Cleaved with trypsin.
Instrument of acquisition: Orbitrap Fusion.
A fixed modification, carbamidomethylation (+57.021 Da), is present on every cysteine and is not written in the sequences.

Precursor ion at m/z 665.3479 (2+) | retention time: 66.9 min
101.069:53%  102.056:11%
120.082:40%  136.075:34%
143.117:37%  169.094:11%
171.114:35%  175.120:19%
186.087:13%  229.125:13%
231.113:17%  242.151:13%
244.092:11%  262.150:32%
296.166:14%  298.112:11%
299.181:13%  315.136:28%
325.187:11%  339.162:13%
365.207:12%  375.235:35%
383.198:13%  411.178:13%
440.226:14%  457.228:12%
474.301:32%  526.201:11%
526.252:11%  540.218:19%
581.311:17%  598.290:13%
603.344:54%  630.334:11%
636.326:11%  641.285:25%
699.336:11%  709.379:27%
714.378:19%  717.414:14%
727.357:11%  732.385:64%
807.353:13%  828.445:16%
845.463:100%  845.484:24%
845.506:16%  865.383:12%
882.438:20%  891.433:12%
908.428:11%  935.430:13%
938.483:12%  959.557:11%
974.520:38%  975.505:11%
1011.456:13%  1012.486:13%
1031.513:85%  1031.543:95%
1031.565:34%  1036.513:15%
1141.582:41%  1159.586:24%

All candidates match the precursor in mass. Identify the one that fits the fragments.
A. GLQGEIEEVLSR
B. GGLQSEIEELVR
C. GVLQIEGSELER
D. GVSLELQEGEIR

The answer is A, GLQGEIEEVLSR.

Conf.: high
Fragment annotation:
Q immonium 101.069
E immonium 102.056
a2 143.117
b2 171.114
y1 175.120
internal QG 186.087
internal LQ 242.151
y2 262.150
b4-NH3 339.162
y3 375.235
y4 474.301
y5 603.344
y6-H2O 714.378
b7 727.357
y6 732.385
y7-NH3 828.445
y7 845.463
y8 974.520
y9 1031.543
y10-H2O 1141.582
y10 1159.586